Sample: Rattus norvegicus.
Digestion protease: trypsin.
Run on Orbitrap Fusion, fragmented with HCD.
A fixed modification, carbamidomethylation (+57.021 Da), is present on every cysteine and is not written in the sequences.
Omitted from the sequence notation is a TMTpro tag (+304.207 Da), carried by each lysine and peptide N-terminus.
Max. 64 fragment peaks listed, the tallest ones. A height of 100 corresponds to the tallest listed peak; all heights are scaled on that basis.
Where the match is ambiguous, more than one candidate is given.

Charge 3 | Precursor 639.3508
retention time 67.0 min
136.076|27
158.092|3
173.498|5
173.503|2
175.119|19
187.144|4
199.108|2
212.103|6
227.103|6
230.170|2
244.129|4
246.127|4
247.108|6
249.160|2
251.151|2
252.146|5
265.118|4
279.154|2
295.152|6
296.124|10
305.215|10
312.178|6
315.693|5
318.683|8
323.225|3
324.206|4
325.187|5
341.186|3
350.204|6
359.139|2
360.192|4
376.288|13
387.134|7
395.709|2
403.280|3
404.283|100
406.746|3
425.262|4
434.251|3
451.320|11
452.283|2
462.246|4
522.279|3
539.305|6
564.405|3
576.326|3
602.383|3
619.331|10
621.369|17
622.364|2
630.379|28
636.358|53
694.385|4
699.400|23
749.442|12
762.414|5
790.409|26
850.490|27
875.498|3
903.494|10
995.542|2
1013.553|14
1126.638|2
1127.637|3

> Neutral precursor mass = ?
Evaluating 3 × (m/z − 1.00728) gives 1915.031 Da.

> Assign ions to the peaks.
136.076 is Y immonium | 158.092 is y1-NH3 | 175.119 is y1 | 199.108 is int(PE-CO) | 212.103 is int(PN) | 227.103 is int(PE) | 247.108 is int(YT-H2O) | 251.151 is int(LH) | 265.118 is int(YT) | 295.152 is y2-NH3 | 305.215 is tag ion | 312.178 is y2 | 318.683 is y5++ | 325.187 is int(LPN) | 376.288 is a1 | 387.134 is int(PEC) | 404.283 is b1 | 425.262 is y3 | 462.246 is int(PNLH) | 522.279 is y4-NH3 | 539.305 is y4 | 602.383 is a3 | 619.331 is y5-NH3 | 630.379 is b3 | 636.358 is y5 | 749.442 is y6 | 762.414 is a4 | 790.409 is b4 | 850.490 is y7 | 875.498 is a5 | 903.494 is b5 | 995.542 is y8-H2O | 1013.553 is y8 | 1126.638 is y9 | 1127.637 is y9 isotope

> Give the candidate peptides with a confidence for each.
VPECLYTLPNLHR
Posterior probability: 0.99

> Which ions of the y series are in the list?
y1, y2, y3, y4, y5, y6, y7, y8 and y9.

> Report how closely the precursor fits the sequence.
That is an error of -0.2 ppm, since the calculated m/z is 639.3510.